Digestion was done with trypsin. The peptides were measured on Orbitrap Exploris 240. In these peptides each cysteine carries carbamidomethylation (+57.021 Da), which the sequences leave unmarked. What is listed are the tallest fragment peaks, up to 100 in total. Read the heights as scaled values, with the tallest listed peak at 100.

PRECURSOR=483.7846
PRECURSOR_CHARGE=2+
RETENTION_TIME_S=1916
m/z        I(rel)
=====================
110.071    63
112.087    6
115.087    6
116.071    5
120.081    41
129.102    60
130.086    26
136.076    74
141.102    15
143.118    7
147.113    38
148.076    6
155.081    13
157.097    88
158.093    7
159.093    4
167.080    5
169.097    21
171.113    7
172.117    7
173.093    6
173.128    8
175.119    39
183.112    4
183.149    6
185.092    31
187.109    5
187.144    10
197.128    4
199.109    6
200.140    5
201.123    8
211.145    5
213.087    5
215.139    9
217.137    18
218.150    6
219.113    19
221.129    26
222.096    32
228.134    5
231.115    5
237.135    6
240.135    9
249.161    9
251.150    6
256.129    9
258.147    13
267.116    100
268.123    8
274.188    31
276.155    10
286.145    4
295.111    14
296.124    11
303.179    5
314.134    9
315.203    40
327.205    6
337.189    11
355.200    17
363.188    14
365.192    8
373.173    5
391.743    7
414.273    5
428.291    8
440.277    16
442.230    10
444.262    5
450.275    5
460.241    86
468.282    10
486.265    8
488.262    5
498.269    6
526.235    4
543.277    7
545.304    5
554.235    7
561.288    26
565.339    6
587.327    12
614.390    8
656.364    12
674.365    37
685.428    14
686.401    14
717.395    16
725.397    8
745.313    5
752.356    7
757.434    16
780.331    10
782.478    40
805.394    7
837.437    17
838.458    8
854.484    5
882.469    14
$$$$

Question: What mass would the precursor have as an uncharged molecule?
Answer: Take the m/z, subtract 1.00728, multiply what remains by 2, and you get 965.555 Da.

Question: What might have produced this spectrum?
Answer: SPPASVLPAK - 0.99

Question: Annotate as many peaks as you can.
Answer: 129.102 is y1-H2O, 130.086 is y1-NH3, 147.113 is y1, 157.097 is a2, 167.080 is b2-H2O, 185.092 is b2, 200.140 is y2-H2O, 201.123 is y2-NH3, 218.150 is y2, 240.135 is int ASV-H2O, 256.129 is int PAS, 258.147 is int ASV, 315.203 is y3, 355.200 is int PASV, 391.743 is y8++, 428.291 is y4, 468.282 is int PASVL, 565.339 is int PPASVL, 614.390 is y6, 685.428 is y7, 782.478 is y8
Likely also present: MYLTPSEK (2+), giving 276.155 is y2, 295.111 is b2, 363.188 is y3, 460.241 is y4, 561.288 is y5, 837.437 is y7